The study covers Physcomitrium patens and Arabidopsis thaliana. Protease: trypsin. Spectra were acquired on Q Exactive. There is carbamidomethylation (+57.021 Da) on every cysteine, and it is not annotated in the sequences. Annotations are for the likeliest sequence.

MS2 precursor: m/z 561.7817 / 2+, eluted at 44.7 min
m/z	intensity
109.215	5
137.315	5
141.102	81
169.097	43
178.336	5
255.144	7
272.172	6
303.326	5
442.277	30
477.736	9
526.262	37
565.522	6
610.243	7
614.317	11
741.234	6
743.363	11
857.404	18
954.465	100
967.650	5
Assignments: 141.102 [a2]; 169.097 [b2]; 255.144 [y2-17]; 272.172 [y2]; 442.277 [y4]; 477.736 [y9^2+]; 526.262 [y10^2+]; 610.243 [internal-PPNEGD]; 743.363 [y7]; 857.404 [y8]; 954.465 [y9]
Shortlist: {"APPNEGDGLPR": "99%"}
Modified residues: none
Calculated mass: 1121.5465 Da
Precursor mass error: +2.1 ppm
Share of listed intensity explained: 88%
Bond coverage: 6 of 10
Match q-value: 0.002
Species: Physcomitrium patens
Residues whose order the peaks leave open: E5-D7, G8-L9, P10-R11